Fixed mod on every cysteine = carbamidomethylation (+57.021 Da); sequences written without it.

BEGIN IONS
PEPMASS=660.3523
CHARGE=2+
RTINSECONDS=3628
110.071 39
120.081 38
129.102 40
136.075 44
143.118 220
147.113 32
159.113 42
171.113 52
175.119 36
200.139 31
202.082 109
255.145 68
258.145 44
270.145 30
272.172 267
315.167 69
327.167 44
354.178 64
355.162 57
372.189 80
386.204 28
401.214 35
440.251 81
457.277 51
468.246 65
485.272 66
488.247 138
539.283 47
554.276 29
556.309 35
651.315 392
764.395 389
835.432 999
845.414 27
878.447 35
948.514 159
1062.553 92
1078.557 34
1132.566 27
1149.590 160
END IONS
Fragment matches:
136.075 → imm. Y
143.118 → a2+
171.113 → b2+
175.119 → y1+
202.082 → SN internal
255.145 → y2-NH3+
258.145 → b3+
272.172 → y2+
315.167 → ISN internal
354.178 → b4-H2O+
355.162 → b4-NH3+
372.189 → b4+
386.204 → SNIA internal
401.214 → y3+
457.277 → a5+
468.246 → b5-NH3+
485.272 → b5+
488.247 → y4+
539.283 → b6-NH3+
556.309 → b6+
651.315 → y5+
764.395 → y6+
835.432 → y7+
948.514 → y8+
1062.553 → y9+
1132.566 → y10-NH3+
1149.590 → y10+
Sequences that fit:
  GISNIALYSEPR (confidence 0.99)
Modified residues: none
Elemental formula: C58H94N16O19
Theoretical neutral mass: 1318.6881 Da
Mass error: +1.5 ppm
Explained intensity: 88%
Bonds covered: 10 of 11
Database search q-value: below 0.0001
Source protein: Serotonin N-acetyltransferase 2 (KIW84_022726, A0A9D5B5N8)
Residues: 150-161
Species: Pisum sativum

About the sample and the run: The sample material stems from Lathyrus oleraceus. Conditions of this sample: material: chloroplast membrane fraction; extract: sucrose gradient membrane fraction, in-gel tryptic digest. Protease for the digest: trypsin. Measurements were performed with Orbitrap Eclipse as the instrument.